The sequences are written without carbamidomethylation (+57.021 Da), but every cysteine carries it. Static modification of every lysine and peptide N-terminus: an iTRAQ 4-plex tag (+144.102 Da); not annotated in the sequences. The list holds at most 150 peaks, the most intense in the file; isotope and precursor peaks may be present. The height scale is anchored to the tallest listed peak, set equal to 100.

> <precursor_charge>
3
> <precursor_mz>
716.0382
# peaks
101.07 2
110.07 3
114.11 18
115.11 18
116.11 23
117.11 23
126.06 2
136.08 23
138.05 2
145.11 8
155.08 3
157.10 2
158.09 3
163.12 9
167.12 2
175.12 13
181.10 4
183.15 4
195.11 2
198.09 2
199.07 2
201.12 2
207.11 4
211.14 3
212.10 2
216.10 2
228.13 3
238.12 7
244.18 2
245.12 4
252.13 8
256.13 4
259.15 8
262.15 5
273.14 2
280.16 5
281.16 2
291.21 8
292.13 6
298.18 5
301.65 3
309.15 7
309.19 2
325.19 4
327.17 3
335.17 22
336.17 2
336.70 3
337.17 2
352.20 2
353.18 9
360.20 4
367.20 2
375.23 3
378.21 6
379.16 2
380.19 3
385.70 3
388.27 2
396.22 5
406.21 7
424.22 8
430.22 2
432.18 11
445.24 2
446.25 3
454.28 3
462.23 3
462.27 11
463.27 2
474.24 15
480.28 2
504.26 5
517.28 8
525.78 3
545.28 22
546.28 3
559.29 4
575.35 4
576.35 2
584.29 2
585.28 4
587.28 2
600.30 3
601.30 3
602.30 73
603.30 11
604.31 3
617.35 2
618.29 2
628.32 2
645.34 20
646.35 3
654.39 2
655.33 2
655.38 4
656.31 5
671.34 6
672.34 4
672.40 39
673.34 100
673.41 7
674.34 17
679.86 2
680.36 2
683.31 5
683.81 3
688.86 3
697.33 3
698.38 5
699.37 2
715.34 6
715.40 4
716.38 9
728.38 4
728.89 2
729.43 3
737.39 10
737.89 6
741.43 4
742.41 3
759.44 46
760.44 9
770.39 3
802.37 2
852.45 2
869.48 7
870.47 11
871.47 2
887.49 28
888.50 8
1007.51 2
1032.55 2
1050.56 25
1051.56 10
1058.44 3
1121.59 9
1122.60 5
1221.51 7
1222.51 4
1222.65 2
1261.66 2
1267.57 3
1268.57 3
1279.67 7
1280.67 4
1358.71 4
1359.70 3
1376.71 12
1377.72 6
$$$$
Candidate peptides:
#1 NTNAGAPPGTAYQSPLSLSR: 99%
Elemental formula: C89[13C]3H148N27[15N]O31
Calculated monoisotopic mass: 2145.0936 Da
Precursor error: -0.4 ppm
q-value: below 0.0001
Protein: 2-oxoglutarate dehydrogenase complex component E1 (Ogdh, Q60597)
Location: 82-101
Taxon: Mus musculus
Precursor neutral mass: 2145.093 Da
Labelled peaks:
mz,ion
673.34,b6
602.30,b5
759.44,y7
672.40,y6
887.49,y8
1050.56,y9
136.08,imm. Y
116.11,reporter ion
117.11,reporter ion
545.28,b4
645.34,a6
115.11,reporter ion
114.11,reporter ion
674.34,b6 M+1
474.24,b3
175.12,y1
1376.71,y13
462.27,y4
870.47,y8-NH3
603.30,b5 M+1
737.39,y14++
1051.56,y9 M+1
760.44,y7 M+1
353.18,internal-PPGT
1121.59,y10
888.50,y8 M+1
252.13,internal-PPG
259.15,b1
517.28,a4
424.22,internal-PPGTA
145.11,cleaved tag
238.12,internal-PGT-H2O
673.41,y6 M+1
1279.67,y12
869.48,y8-H2O
1377.72,y13 M+1
737.89,y14++ M+1
292.13,internal-YQ
262.15,y2
298.18,internal-SPL
280.16,internal-SPL-H2O
656.31,b6-NH3
1122.60,y10 M+1
741.43,y7-H2O
655.38,y6-NH3
585.28,b5-NH3
183.15,internal-PL-CO
728.38,y14-H2O++
256.13,internal-PGT
1358.71,y13-H2O
245.12,y2-NH3
360.20,b2
1280.67,y12 M+1
575.35,y5
327.17,internal-PGTA
1359.70,y13-H2O M+1
375.23,y3
646.35,a6 M+1
604.31,b5 M+2
155.08,internal-PG
446.25,a3
770.39,b7
211.14,internal-PL
742.41,y7-NH3
546.28,b4 M+1
158.09,y1-NH3
688.86,y13++
336.70,y6++
587.28,internal-PPGTAY
584.29,b5-H2O
1222.65,y11
654.39,y6-H2O
871.47,y8-NH3 M+1
1032.55,y9-H2O
463.27,y4 M+1
1261.66,y12-H2O
728.89,y14-H2O++ M+1
101.07,imm. Q
618.29,internal-PGTAYQ
576.35,y5 M+1
655.33,b6-H2O
445.24,y4-NH3
216.10,internal-TN
195.11,internal-PP
379.16,internal-YQS
198.09,internal-TN-H2O
680.36,y13-H2O++ M+1
167.12,internal-PP-CO
201.12,internal-LS
1007.51,b10-H2O
679.86,y13-H2O++

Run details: Source organism: Mus musculus. Sample details: material: sperm; itraq mix: Cmtm4 knockout and wild type. The peptides come from proteins digested with trypsin. Tandem mass spectra were obtained on Q Exactive.